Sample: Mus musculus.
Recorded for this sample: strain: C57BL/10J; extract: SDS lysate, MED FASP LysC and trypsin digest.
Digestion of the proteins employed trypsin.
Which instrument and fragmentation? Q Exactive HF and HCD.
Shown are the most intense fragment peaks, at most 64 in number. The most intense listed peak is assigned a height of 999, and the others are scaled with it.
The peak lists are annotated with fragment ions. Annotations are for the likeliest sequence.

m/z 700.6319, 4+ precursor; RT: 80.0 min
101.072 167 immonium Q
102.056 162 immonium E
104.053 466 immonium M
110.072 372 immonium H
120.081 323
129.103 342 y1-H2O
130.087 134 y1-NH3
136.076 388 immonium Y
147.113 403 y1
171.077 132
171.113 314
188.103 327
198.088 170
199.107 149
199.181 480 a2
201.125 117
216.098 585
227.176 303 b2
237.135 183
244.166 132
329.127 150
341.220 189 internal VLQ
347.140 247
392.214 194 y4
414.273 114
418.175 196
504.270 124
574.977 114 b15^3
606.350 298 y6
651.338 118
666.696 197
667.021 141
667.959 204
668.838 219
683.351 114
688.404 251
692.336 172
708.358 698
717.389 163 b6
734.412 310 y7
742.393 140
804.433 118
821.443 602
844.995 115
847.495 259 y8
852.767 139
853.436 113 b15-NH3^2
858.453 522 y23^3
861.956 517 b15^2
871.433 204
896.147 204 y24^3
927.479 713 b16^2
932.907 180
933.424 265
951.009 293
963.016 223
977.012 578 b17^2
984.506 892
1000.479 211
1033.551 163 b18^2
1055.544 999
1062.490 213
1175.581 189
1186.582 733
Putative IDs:
1. LLYQQARLHDRGAAEMVLQTISASK [90%]
Modifications: none
Molecular formula: C121H203N37O37S
Monoisotopic mass: 2798.4861 Da
Precursor error: +4.4 ppm
Matched intensity: 41%
Cleavages seen: 10 of 24
Source protein: Ryanodine receptor 2 (Ryr2, E9Q401)
Location: 3723-3747
Looks chimeric with: NTMAYIGFVEEK (2+, m/z 701.34): b2 216.098, b3 347.140, b4 418.175, y4 504.270, y5 651.338, y6 708.358, y7 821.443, y8 984.506, y9 1055.544, y10 1186.582